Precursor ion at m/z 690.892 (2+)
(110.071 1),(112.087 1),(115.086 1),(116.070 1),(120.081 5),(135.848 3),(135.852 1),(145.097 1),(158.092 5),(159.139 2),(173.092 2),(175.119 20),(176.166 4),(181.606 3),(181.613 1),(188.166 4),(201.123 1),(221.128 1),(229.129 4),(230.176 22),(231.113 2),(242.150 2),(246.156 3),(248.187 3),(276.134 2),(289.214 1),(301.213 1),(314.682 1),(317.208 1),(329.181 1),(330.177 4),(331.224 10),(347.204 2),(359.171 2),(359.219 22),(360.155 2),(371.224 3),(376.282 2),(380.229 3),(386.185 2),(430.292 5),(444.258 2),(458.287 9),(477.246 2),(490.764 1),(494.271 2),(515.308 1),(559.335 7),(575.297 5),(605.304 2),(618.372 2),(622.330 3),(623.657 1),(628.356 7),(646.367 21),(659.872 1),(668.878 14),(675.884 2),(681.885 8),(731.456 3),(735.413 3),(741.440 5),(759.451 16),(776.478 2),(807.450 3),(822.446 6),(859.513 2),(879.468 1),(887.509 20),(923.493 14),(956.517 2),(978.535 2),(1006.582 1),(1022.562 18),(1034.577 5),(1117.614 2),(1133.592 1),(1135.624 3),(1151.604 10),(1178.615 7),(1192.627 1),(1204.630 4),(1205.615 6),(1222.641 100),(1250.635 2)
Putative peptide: [TMT6plex]-EVTSIQFTAR (very high, 99%)
Modifications: a TMT 6/10/11-plex tag on the N-terminus
Chemical formula: C58[13C]4H102N15[15N]O19
Source protein: Protein GnsB (gnsB, P77695)
Position in protein: 32-41
Precursor neutral mass: 1379.769 Da
Stretches of unproven order: none
Interpreted peaks: 112.087 = immonium R-NH3; 120.081 = immonium F; 145.097 = internal TA-CO; 158.092 = y1-NH3+; 173.092 = internal TA; 175.119 = y1+; 201.123 = internal VT; 229.129 = y2-NH3+; 242.150 = internal IQ; 246.156 = y2+; 276.134 = internal QF; 329.181 = internal SIQ; 330.177 = y3-NH3+; 331.224 = a1+; 347.204 = y3+; 359.219 = b1+; 430.292 = a2+; 458.287 = b2+; 477.246 = y4-NH3+; 494.271 = y4+; 559.335 = b3+; 605.304 = y5-NH3+; 622.330 = y5+; 628.356 = b4-H2O+; 646.367 = b4+; 681.885 = p-H2O++; 735.413 = y6+; 741.440 = b5-H2O+; 759.451 = b5+; 822.446 = y7+; 859.513 = a6+; 887.509 = b6+; 923.493 = y8+; 1006.582 = a7+; 1022.562 = y9+; 1034.577 = b7+; 1117.614 = b8-H2O+; 1135.624 = b8+

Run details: Sample organism: Escherichia coli. DH5-alpha E. coli grown in LB, lysed, trypsin-digested, TMT-labelled and multiplexed with varying carrier proteome and BSA; analysed on Orbitrap Fusion by data-dependent MS2 or SPS-MS3 with real-time search. Recorded for this sample: strain: DH5-alpha; material: cell lysate digest; medium: LB broth. Enzymatic digestion was performed using trypsin. Instrument: Orbitrap Fusion, HCD.